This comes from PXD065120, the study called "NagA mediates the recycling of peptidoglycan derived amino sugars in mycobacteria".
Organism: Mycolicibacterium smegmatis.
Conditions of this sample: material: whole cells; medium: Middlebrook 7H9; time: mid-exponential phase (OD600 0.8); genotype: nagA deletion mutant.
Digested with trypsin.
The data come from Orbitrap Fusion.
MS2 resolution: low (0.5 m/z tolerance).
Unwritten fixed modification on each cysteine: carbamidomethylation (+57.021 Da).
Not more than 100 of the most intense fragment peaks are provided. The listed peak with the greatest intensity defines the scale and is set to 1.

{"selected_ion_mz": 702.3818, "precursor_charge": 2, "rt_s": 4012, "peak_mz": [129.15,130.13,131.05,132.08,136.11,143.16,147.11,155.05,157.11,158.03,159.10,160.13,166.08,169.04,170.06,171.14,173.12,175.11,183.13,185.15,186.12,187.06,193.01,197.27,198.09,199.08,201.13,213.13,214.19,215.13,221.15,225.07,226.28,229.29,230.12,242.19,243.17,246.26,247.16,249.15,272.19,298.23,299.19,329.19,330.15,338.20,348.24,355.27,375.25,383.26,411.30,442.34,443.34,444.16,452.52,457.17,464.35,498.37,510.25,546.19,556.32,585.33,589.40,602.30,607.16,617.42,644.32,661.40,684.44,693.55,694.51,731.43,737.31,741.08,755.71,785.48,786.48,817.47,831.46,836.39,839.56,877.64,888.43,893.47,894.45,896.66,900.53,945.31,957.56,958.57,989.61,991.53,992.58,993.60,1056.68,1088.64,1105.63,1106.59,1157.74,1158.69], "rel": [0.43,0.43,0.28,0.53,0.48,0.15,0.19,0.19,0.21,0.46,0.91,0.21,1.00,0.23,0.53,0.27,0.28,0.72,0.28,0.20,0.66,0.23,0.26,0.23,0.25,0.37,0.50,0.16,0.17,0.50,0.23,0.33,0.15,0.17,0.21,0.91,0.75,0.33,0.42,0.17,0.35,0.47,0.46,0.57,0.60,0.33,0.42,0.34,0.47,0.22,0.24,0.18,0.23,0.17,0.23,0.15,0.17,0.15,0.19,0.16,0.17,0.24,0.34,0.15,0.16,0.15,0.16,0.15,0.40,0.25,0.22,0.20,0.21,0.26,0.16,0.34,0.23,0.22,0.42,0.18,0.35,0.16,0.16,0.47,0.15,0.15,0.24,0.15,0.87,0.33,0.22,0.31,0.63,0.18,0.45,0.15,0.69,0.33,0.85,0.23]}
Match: VM[Oxidation]TVGDTVSLLPR (confidence 0.99)
Elemental formula: C60H106N16O20S
Bond coverage: 10 of 12
Organism: Mycolicibacterium smegmatis
Observed mass: 1402.749 Da
Fragment ions:
m/z 957.56: y9
m/z 1157.74: y11
m/z 175.11: y1
m/z 330.15: b3-H2O
m/z 1056.68: y10
m/z 348.24: b3
m/z 247.16: b2
m/z 684.44: y6
m/z 272.19: y2
m/z 785.48: y7
m/z 958.57: y9 M+1
m/z 693.55: precursor-H2O²⁺
m/z 585.33: y5
m/z 900.53: y8
m/z 1158.69: y11 M+1
m/z 157.11: y1-H2O
m/z 229.29: b2-H2O
m/z 888.43: b9-H2O
m/z 498.37: y4